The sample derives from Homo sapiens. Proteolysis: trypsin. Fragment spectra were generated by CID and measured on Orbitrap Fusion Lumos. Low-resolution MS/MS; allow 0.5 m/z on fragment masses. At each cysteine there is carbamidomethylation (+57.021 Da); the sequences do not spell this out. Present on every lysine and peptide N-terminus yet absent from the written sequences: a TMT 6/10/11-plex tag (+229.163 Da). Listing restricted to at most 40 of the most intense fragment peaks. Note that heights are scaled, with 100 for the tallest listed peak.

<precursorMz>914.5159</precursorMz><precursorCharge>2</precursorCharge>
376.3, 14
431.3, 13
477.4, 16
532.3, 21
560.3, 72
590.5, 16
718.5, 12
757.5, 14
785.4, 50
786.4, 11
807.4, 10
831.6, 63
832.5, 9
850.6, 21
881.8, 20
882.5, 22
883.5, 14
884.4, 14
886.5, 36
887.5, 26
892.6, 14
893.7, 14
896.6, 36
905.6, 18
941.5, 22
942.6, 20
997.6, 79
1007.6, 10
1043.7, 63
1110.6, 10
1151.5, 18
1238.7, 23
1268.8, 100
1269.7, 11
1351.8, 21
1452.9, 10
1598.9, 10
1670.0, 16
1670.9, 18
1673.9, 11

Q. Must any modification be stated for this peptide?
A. Modifications to report: none.

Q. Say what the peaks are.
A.
376.3 → y1
431.3 → b3
477.4 → y2
532.3 → a4
560.3 → b4
590.5 → y3
718.5 → y4
757.5 → a6
785.4 → b6
786.4 → b6 13C
831.6 → y5
832.5 → y5 13C
882.5 → b7
883.5 → b7 13C
905.6 → parent-H2O++
997.6 → b8
1043.7 → y7
1110.6 → b9
1238.7 → b10
1268.8 → y9
1269.7 → y9 13C
1351.8 → b11
1452.9 → b12

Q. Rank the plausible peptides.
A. GSGEPQPDLQLTK, very strong

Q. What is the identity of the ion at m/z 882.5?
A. The peak at m/z 882.5 belongs to b7, i.e. the first 7 residues (GSGEPQP), charge 1+.

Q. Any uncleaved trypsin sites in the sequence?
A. There are none.